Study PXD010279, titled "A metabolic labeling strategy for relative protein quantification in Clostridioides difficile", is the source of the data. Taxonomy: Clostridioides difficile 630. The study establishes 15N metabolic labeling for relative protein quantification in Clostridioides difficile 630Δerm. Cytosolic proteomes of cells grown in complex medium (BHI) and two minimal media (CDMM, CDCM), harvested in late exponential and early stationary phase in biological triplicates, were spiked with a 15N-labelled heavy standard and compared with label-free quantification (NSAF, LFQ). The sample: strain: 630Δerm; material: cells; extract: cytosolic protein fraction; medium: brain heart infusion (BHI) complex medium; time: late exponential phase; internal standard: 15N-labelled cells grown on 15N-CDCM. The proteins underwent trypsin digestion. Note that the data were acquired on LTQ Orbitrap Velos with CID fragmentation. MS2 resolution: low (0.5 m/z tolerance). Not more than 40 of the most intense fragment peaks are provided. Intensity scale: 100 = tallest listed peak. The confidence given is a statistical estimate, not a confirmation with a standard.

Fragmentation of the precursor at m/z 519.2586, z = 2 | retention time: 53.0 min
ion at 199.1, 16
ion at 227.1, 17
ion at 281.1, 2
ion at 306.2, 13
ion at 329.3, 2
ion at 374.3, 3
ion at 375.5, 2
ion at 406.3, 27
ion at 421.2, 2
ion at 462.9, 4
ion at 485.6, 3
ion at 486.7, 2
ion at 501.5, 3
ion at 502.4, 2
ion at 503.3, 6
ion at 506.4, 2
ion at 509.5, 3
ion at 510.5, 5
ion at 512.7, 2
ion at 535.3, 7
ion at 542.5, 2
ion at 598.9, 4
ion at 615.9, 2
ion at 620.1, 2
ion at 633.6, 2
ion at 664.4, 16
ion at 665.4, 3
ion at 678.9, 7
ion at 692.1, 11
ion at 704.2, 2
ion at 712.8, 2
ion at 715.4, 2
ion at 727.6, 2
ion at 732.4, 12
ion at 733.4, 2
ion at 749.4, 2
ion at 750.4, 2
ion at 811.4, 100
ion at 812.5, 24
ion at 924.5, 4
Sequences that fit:
1. LLFENDMR (confidence 99%)
PTMs: none; Precursor error: +1.4 ppm; Share of listed intensity explained: 80%; Bond coverage: 6 of 7; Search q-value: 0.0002; Neutral mass: 1036.503 Da; Order not fixed by the main ion series: M7-R8
Matched peaks: 811.4 (y6); 406.3 (y6^2+); 812.5 (y6 M+1); 227.1 (b2); 664.4 (y5); 199.1 (a2); 306.2 (y2); 732.4 (b6); 535.3 (y4); 503.3 (b4); 510.5 (precursor-H2O^2+); 462.9 (y7^2+); 924.5 (y7); 374.3 (b3); 665.4 (y5 M+1); 421.2 (y3); 733.4 (b6 M+1); 715.4 (b6-NH3)